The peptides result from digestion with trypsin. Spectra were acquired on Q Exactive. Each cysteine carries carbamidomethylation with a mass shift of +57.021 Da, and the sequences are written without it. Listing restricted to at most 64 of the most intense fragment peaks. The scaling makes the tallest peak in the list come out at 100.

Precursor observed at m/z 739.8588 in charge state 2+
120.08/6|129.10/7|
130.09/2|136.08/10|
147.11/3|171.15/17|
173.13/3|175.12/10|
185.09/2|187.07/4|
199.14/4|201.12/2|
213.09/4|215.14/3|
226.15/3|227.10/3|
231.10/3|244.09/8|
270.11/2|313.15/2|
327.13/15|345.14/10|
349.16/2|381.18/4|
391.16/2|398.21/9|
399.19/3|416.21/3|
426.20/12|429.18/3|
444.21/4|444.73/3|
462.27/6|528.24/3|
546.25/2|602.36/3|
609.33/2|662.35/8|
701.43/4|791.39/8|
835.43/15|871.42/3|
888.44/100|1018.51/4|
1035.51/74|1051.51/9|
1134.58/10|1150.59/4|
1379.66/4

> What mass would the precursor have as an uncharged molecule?
Multiplying (m/z − 1.00728) by 2 gives a neutral mass of 1477.703 Da.

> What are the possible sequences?
GGETVFPEAEVSTR (0.99)

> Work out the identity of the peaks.
120.08: immonium F, 173.13: int(TV-CO), 175.12: y1, 187.07: int(GE), 201.12: int(TV), 213.09: int(ET-H2O), 227.10: int(PE), 231.10: int(ET), 244.09: b3, 327.13: b4-H2O, 345.14: b4, 416.21: a5, 426.20: b5-H2O, 444.21: b5, 444.73: y8 2+, 462.27: y4, 662.35: y6, 791.39: y7, 871.42: y8-NH3, 888.44: y8, 1035.51: y9, 1134.58: y10